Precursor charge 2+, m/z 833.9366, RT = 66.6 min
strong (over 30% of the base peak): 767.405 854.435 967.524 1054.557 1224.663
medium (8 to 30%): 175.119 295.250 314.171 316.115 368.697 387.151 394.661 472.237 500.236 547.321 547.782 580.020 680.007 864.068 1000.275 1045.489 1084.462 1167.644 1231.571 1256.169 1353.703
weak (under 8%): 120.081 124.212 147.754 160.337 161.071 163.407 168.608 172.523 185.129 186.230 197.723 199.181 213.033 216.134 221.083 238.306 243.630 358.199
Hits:
- IAEEGLSLSGYSSVVR | 99%
PTMs: none; Formula: C72H119N19O26; Monoisotopic mass: 1665.8574 Da; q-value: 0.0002; Organism: Candidatus Thiodictyon
Matched peaks:
175.119 y1
547.321 y5
767.405 y7
854.435 y8
967.524 y9
1054.557 y10
1167.644 y11
1224.663 y12
1353.703 y13
185.129 b2
314.171 b3
500.236 b5
472.237 a5
316.115 int(EEG)
387.151 int(AEEG)

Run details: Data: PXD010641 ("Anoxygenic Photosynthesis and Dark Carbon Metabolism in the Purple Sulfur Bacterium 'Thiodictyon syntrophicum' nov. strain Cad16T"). Sample source (organism): Candidatus Thiodictyon syntrophicum str. Cad16. Proteins were subjected to digestion with trypsin. Spectra from Q Exactive, fragmentation method HCD.